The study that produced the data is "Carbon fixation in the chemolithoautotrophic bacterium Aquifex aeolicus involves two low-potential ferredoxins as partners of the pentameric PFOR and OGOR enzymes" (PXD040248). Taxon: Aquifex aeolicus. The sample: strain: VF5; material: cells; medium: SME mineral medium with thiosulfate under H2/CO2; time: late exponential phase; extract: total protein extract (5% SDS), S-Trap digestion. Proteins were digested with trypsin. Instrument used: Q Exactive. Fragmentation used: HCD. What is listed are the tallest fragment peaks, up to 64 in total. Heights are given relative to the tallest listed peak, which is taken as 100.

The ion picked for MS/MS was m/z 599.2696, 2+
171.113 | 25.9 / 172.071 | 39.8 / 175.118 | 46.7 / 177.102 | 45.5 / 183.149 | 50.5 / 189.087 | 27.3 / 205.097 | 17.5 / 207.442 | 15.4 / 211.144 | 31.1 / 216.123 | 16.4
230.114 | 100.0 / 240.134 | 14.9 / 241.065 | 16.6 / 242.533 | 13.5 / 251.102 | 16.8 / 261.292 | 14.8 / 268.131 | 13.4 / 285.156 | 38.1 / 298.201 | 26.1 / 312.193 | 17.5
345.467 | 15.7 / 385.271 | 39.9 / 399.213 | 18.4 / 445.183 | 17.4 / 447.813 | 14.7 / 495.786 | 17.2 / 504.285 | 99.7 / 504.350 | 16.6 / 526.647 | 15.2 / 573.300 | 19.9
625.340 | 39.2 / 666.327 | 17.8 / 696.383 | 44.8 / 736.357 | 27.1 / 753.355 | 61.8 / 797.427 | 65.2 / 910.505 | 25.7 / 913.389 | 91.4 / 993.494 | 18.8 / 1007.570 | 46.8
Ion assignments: y1 +R = 175.118 | y5 = 666.327 | y6 +S = 753.355 | y7 +C(+57.02) = 913.389 | b2 +NG = 172.071 | b3 +L = 285.156 | b4 +C(+57.02) = 445.183 | b3-NH3 = 268.131
Peptide: NGLC(+57.02)SAEQYR [high]
Monoisotopic mass: 1196.5244 Da | Precursor error: +0.2 ppm | Bonds covered: 5 of 9 | Protein: ATPase dynein-related AAA domain-containing protein (aq_2011, O67811) | Residues: 611-620 | Taxon: Aquifex aeolicus | Observed mass: 1196.525 Da